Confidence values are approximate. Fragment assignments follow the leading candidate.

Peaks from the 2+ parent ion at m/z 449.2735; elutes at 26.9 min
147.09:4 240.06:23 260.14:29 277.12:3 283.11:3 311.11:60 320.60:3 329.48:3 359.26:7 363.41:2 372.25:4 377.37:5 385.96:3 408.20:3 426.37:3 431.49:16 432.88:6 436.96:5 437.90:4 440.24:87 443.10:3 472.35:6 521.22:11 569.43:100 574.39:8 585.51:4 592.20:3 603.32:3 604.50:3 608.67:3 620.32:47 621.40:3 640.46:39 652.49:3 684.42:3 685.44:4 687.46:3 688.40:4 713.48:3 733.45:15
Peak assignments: 147.09 [y1 +K], 260.14 [y2 +I], 359.26 [y3 +V], 472.35 [y4 +L], 569.43 [y5 +P], 640.46 [y6 +A], 240.06 [b2-H2O], 311.11 [b3-H2O], 408.20 [b4-H2O], 521.22 [b5-H2O], 620.32 [b6-H2O], 733.45 [b7-H2O], 440.24 [precursor-H2O++]
Peptide: EQAPLVIK
Reliability: high, 99%
Mods: none
Chemical formula: C41H72N10O12
Calculated mass: 896.5331 Da
Bonds covered: 6 of 7
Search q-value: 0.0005
Observed mass: 896.532 Da
Residues whose order the peaks leave open: E1-Q2

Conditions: Sample details: run type: fraction series; organism: Methanosaeta and Candidatus Velamenicoccus archaeovorus (enrichment culture); material: cells; medium: methanogenic medium with limonene as carbon source; fraction: gel slice 10. The protease used was trypsin. Acquisition details: instrument LTQ Orbitrap Velos, fragmentation CID. Low-resolution MS/MS; allow 0.5 m/z on fragment masses.